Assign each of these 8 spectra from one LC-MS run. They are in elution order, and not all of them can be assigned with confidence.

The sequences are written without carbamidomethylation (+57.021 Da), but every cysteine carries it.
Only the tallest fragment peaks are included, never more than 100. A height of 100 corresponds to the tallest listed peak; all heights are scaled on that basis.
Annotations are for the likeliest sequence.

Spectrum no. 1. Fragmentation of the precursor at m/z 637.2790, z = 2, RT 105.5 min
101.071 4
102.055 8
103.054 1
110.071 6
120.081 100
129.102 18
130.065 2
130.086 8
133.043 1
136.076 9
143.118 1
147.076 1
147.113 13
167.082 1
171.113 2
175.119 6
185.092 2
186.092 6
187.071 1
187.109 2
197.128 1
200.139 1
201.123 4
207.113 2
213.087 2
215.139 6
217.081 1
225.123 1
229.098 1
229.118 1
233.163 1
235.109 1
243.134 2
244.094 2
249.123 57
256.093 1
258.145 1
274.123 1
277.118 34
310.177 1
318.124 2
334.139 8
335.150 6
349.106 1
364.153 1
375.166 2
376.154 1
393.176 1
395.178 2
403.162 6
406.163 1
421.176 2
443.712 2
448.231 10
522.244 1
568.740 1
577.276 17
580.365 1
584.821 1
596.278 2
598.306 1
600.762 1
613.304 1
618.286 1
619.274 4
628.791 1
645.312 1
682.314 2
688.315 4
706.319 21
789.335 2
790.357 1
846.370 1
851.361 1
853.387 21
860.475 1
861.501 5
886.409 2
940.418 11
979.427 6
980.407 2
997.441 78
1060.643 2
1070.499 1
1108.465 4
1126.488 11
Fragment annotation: y1 = 175.119, y2 = 335.150, y3 = 448.231, y4 = 577.276, y5 = 706.319, y6 = 853.387, y7 = 940.418, y8 = 997.441, y9 = 1126.488, b2 = 277.118, b3 = 334.139, b4 = 421.176, y2-NH3 = 318.124, y5-H2O = 688.315, y8-H2O = 979.427, y8-NH3 = 980.407, y9-H2O = 1108.465, b4-H2O = 403.162, a2 = 249.123, a4 = 393.176, int. EG = 187.071, int. SF-CO = 207.113, int. EL-CO = 215.139, int. EL-H2O = 225.123, int. SF = 235.109, int. EL = 243.134, int. LC = 274.123, int. SFE = 364.153, int. FEE = 406.163, imm. E = 102.055, imm. F = 120.081, imm. C(cam) = 133.043
Suggested sequence: FEGSFEELCR
Certainty: confident, 99%
Could also be: none
Mass error: -0.8 ppm; Bond coverage: 9 of 9

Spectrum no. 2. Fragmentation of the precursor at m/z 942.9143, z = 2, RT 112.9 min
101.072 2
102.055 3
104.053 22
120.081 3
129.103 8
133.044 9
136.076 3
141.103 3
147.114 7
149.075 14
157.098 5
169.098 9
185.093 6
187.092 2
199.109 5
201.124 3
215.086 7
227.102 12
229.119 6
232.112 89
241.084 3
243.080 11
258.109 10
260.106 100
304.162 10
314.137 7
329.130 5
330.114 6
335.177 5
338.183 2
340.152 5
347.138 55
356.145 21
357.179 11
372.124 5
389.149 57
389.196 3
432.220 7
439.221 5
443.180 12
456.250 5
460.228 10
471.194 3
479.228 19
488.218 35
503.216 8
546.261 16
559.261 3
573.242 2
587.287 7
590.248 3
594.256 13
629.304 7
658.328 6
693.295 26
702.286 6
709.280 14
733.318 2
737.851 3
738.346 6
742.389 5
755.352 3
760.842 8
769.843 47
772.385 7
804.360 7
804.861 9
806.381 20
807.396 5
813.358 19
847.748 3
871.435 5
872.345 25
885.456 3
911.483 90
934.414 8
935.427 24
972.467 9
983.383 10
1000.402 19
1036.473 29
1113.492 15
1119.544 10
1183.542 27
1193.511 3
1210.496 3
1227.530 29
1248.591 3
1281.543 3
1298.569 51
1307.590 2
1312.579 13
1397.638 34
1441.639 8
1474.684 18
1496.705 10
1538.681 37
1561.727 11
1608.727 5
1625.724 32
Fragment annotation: y2 = 304.162, y3 = 432.220, y4 = 546.261, y5 = 693.295, y6 = 806.381, y7 = 935.427, y8 = 1036.473, y9 = 1183.542, y10 = 1312.579, y11 = 1441.639, y12 = 1538.681, y12++ = 769.843, y13 = 1625.724, y13++ = 813.358, b2 = 260.106, b3 = 347.138, y5-CH4SO = 629.304, y6-CH4SO = 742.389, y9-CH4SO = 1119.544, y10-CH4SO = 1248.591, y12-CH4SO = 1474.684, y12-H2O++ = 760.842, y13-H2O++ = 804.360, b3-H2O = 329.130, a1 = 133.044, a2 = 232.112, int. SP-CO = 157.098, int. SP = 185.093, int. PE-CO = 199.109, int. PE = 227.102, int. SPE = 314.137, int. PEE = 356.145, int. SPEE = 443.180, int. PEEF = 503.216, imm. Q = 101.072, imm. E = 102.055, imm. M = 104.053, imm. F = 120.081, y13-H2O++ isotope = 804.861
Suggested sequence: CVSPEEFTEIM[+15.9949]NQRE
Certainty: probable, 90%
Could also be: none
Mass error: +5.9 ppm; Bond coverage: 12 of 14

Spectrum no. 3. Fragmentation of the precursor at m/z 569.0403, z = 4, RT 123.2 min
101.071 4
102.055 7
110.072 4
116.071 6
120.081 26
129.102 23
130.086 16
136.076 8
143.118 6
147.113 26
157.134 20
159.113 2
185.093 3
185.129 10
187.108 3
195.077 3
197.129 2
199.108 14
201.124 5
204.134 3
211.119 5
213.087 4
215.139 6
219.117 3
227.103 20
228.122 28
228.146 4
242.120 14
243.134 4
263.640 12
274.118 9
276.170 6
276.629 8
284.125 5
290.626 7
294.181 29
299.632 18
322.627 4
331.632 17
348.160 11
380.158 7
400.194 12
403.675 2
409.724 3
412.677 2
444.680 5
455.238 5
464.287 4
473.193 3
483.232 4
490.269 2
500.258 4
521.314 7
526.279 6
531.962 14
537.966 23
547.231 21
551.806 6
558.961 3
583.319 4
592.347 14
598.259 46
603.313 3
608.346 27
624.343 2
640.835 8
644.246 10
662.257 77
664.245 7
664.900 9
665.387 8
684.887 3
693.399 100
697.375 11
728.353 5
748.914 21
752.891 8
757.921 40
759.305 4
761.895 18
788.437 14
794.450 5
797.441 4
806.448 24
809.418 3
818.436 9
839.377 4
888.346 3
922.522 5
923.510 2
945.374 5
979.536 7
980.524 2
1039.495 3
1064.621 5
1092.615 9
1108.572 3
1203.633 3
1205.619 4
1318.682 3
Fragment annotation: y1 = 147.113, y2 = 294.181, y3++ = 204.134, y4 = 464.287, y5 = 521.314, y6 = 592.347, y8 = 818.436, y8++ = 409.724, y10++ = 551.806, y11++ = 608.346, y13++ = 693.399, y14++ = 757.921, y15++ = 806.448, y15+++ = 537.966, b2 = 228.146, b4 = 400.194, b5 = 547.231, b5++ = 274.118, b6 = 662.257, b6++ = 331.632, b7 = 759.305, b7++ = 380.158, b8 = 888.346, b8++ = 444.680, b9 = 945.374, b9++ = 473.193, b13++ = 728.353, y1-H2O = 129.102, y1-NH3 = 130.086, y2-H2O = 276.170, y13-NH3++ = 684.887, y14-H2O++ = 748.914, y15-H2O++ = 797.441, b2-NH3 = 211.119, b5-CH4SO = 483.232, b6-CH4SO = 598.259, b6-H2O = 644.246, b6-H2O++ = 322.627, int. DP-CO = 185.093, int. PE-CO = 199.108, int. DP = 213.087, int. PE = 227.103, int. PEG = 284.125, imm. Q = 101.071, imm. E = 102.055, imm. F = 120.081
Suggested sequence: ARDGM[+15.9949]DPEGLLRQPEAGGIFK
Certainty: confident, 99%
Could also be: none
Mass error: +2.2 ppm; Bond coverage: 16 of 20

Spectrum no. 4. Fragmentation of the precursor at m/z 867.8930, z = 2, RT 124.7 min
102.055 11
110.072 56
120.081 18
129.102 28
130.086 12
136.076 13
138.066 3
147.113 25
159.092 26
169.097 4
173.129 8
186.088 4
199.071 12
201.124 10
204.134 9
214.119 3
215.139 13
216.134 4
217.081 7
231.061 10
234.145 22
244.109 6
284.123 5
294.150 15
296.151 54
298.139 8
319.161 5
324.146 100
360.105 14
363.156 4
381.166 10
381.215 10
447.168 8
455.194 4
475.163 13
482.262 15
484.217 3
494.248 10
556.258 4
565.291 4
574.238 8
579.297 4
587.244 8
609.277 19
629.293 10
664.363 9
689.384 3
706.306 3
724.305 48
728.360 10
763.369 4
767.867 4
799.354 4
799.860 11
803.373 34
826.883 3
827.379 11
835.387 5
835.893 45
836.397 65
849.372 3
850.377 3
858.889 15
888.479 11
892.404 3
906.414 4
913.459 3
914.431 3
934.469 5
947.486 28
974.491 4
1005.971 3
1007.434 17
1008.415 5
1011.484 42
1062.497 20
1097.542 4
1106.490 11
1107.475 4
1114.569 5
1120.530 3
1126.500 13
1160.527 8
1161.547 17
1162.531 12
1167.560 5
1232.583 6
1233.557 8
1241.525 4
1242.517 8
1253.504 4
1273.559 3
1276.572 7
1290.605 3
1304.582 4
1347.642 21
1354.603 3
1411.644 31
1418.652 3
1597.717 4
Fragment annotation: y1 = 147.113, y2 = 234.145, y3 = 381.215, y4 = 482.262, y5 = 629.293, y6 = 728.360, y8 = 914.431, y9 = 1011.484, y10 = 1126.500, y11 = 1241.525, y12 = 1354.603, y13 = 1411.644, y14 = 1597.717, y14++ = 799.354, b2 = 324.146, b3 = 381.166, b4 = 494.248, b5 = 609.277, b6 = 724.305, b8 = 892.404, b9 = 1007.434, b10 = 1106.490, b11 = 1253.504, y1-H2O = 129.102, y1-NH3 = 130.086, y2-H2O = 216.134, y6-CH4SO = 664.363, y9-CH4SO = 947.486, y13-CH4SO = 1347.642, b3-H2O = 363.156, b6-H2O = 706.306, a2 = 296.151, precursor-CH4SO++ = 835.893, precursor-H2O++ = 858.889, int. PA = 169.097, int. DD = 231.061, int. WG = 244.109, int. DPA = 284.123, imm. H = 110.072, imm. F = 120.081, imm. W = 159.092, precursor-CH4SO++ isotope = 836.397
Suggested sequence: HWGLDDPADVM[+15.9949]TFSK
Certainty: confident, 99%
Could also be: none
Mass error: -0.3 ppm; Bond coverage: 14 of 14

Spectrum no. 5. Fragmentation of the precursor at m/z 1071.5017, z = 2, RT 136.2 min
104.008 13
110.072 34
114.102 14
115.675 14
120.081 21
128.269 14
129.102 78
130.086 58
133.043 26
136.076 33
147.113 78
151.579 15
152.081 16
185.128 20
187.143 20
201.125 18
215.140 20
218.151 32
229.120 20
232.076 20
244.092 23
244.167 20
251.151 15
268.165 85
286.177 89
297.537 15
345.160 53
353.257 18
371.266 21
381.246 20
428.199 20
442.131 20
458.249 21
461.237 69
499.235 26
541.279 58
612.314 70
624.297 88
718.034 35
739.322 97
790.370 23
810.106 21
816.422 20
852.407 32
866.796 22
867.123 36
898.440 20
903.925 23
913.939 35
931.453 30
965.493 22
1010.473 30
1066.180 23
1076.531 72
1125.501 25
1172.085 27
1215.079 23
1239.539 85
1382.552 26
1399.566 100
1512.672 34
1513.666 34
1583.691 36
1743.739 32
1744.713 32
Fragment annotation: y1 = 147.113, y2 = 218.151, y4 = 461.237, y5 = 624.297, y6 = 739.322, y7 = 852.407, y9 = 1010.473, y10 = 1125.501, y11 = 1239.539, y12 = 1399.566, y13 = 1512.672, y14 = 1583.691, y15 = 1743.739, b2 = 185.128, b3 = 286.177, y1-H2O = 129.102, y1-NH3 = 130.086, y2-NH3 = 201.125, y12-NH3 = 1382.552, b3-H2O = 268.165, b4-H2O = 381.246, b5-H2O = 541.279, b6-H2O = 612.314, int. TI-CO = 187.143, int. TI = 215.140, int. LD = 229.120, int. CA = 232.076, int. NE = 244.092, int. ICA = 345.160, imm. C(cam) = 133.043, imm. Y = 136.076, y13 isotope = 1513.666
Suggested sequence: LATICALCNDSALDYNEAK
Certainty: probable, 90%
Could also be: none
Mass error: +5.6 ppm; Bond coverage: 15 of 18

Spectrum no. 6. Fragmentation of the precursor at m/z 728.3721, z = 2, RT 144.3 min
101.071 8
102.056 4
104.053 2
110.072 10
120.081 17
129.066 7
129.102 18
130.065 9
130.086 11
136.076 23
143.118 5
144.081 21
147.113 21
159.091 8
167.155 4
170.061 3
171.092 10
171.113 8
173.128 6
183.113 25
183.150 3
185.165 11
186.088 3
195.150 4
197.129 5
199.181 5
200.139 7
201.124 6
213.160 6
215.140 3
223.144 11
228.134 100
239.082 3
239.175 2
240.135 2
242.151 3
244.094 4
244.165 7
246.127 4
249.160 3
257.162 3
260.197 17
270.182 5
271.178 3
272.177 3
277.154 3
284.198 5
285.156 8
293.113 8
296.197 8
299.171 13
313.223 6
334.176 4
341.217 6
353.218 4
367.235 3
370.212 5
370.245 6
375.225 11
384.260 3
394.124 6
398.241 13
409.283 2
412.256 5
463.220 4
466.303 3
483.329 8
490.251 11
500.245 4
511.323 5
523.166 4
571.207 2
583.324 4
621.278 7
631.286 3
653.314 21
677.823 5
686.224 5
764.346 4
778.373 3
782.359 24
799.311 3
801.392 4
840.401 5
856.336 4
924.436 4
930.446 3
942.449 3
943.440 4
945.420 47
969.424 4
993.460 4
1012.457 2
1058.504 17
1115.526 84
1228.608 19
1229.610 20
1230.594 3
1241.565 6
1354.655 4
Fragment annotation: y1 = 147.113, y2 = 260.197, y3 = 375.225, y4 = 490.251, y5 = 653.314, y6 = 782.359, y7 = 945.420, y8 = 1058.504, y9 = 1115.526, y10 = 1228.608, b2 = 129.066, b3 = 228.134, b4 = 341.217, b5 = 398.241, b6 = 511.323, y1-H2O = 129.102, y1-NH3 = 130.086, y6-H2O = 764.346, a2 = 101.071, a3 = 200.139, a4 = 313.223, a5 = 370.245, a6 = 483.329, int. AV-CO = 143.118, int. AV = 171.113, int. VL-CO = 185.165, int. VL = 213.160, int. LY-CO = 249.160, int. VLG = 270.182, int. LY = 277.154, int. AVL = 284.198, int. YE = 293.113, int. GLY = 334.176, int. YDD = 394.124, int. GLYE = 463.220, int. EYDD = 523.166, int. YEYD = 571.207, imm. E = 102.056, imm. Y = 136.076, y10 isotope = 1229.610
Suggested sequence: GAVLGLYEYDDLK
Certainty: confident, 99%
Could also be: none
Mass error: +0.2 ppm; Bond coverage: 11 of 12

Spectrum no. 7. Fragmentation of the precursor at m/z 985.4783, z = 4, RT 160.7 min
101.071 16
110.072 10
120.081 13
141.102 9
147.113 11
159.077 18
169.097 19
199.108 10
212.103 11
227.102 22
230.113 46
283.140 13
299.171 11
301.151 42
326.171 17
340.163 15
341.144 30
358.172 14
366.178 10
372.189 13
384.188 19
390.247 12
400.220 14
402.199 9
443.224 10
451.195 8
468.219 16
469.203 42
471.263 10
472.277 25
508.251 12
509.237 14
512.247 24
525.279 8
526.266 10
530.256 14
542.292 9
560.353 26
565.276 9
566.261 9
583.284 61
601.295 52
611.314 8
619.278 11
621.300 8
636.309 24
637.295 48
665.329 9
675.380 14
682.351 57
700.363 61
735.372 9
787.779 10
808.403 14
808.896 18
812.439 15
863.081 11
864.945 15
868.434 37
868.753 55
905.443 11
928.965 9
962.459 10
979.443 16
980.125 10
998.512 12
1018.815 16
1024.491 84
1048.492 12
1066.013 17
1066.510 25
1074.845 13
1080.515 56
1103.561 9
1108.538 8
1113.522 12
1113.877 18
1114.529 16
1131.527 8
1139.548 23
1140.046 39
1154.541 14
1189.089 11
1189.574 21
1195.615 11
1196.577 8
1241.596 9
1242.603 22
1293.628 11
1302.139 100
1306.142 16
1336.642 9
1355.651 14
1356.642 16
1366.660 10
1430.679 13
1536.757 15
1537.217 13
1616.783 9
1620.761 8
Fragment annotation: y1 = 147.113, y3 = 390.247, y5 = 560.353, y6 = 675.380, y7 = 812.439, y8 = 998.512, y10 = 1241.596, y10++ = 621.300, y11 = 1355.651, y13++ = 808.403, y14++ = 864.945, y15++ = 928.965, y17++ = 1066.013, y18++ = 1139.548, y19++ = 1189.089, y21++ = 1302.139, y22++ = 1366.660, y23++ = 1430.679, y25+++ = 1024.491, y27+++ = 1080.515, b2 = 159.077, b3 = 230.113, b4 = 301.151, b5 = 402.199, b6 = 530.256, b7 = 601.295, b8 = 700.363, b14 = 1336.642, y21-NH3++ = 1293.628, b3-H2O = 212.103, b4-H2O = 283.140, b5-H2O = 384.188, b6-H2O = 512.247, b7-H2O = 583.284, b8-H2O = 682.351, int. PA-CO = 141.102, int. PA = 169.097, int. Q[+0.9840]P-CO = 199.108, int. Q[+0.9840]P = 227.102, int. QAV = 299.171, int. PEV = 326.171, int. PNQ = 340.163, int. AATQ = 372.189, int. TQAV = 400.220, int. PNQQ[+0.9840] = 469.203, int. PAPNQ = 508.251, int. PNQQ[+0.9840]P = 566.261, int. PAPNQQ[+0.9840] = 637.295, imm. Q = 101.071, imm. H = 110.072, imm. F = 120.081, y17++ isotope = 1066.510, y18++ isotope = 1140.046
Suggested sequence: SAAATQAVPAPNQQ[+0.9840]PEVFCNQIFINNEWHDAVSRK
Certainty: likely, 70%
Could also be: SAAATQAVPAPNQ[+0.9840]QPEVFCNQIFINNEWHDAVSRK (unlikely, 20%); SAAATQAVPAPN[+0.9840]QQPEVFCNQIFINNEWHDAVSRK (unlikely, 5%)
Same sequence; the site is what is uncertain.

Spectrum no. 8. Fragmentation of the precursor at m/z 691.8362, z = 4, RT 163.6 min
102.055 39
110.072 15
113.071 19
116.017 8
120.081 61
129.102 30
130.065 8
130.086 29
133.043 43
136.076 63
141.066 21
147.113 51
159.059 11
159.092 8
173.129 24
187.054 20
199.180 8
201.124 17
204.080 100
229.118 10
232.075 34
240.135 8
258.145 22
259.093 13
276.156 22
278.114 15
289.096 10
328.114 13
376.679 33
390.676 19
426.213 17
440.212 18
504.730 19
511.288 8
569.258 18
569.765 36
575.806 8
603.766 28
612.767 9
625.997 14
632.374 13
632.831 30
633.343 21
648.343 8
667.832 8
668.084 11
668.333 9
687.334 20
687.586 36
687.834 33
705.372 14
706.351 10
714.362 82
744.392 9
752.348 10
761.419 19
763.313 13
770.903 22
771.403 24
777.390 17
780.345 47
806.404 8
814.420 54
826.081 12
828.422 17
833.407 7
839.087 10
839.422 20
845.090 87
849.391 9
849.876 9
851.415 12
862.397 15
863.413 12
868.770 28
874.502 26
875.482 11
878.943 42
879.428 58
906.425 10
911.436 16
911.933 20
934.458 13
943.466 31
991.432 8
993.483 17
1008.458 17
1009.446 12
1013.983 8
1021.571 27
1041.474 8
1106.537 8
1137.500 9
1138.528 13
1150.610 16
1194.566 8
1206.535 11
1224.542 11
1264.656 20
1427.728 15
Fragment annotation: y1 = 147.113, y2 = 276.156, y5 = 632.374, y6 = 761.419, y7 = 874.502, y8 = 1021.571, y8++ = 511.288, y9 = 1150.610, y9++ = 575.806, y10 = 1264.656, y10++ = 632.831, y11 = 1427.728, y11++ = 714.362, y12++ = 770.903, y13++ = 814.420, y14++ = 878.943, y15++ = 943.466, y20+++ = 826.081, y21+++ = 845.090, y22+++ = 868.770, b2 = 232.075, b3 = 289.096, b7 = 780.345, b7++ = 390.676, b8++ = 440.212, b9 = 1008.458, b9++ = 504.730, b10 = 1137.500, b10++ = 569.258, b11 = 1224.542, b11++ = 612.767, y1-H2O = 129.102, y1-NH3 = 130.086, y2-H2O = 258.145, y6-NH3 = 744.392, y15-H2O++ = 934.458, b7-NH3 = 763.313, b8-NH3 = 862.397, b9-NH3 = 991.432, b11-H2O++ = 603.766, a1 = 133.043, a2 = 204.080, a7 = 752.348, precursor-H2O++++ = 687.334, precursor-NH3++++ = 687.586, int. SI-CO = 173.129, int. SI = 201.124, int. VE = 229.118, int. EE = 259.093, int. YN = 278.114, imm. E = 102.055, imm. F = 120.081, imm. Y = 136.076, precursor-NH3++++ isotope = 687.834, y12++ isotope = 771.403
Suggested sequence: CAGSRTFVEESIYNEFLERTVEK
Certainty: confident, 99%
Could also be: none
Mass error: -0.6 ppm; Bond coverage: 17 of 22

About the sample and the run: Organism of origin: Homo sapiens. Recorded for this sample: method: Q Exactive, LC-MS/MS. The spectra were recorded with HCD fragmentation.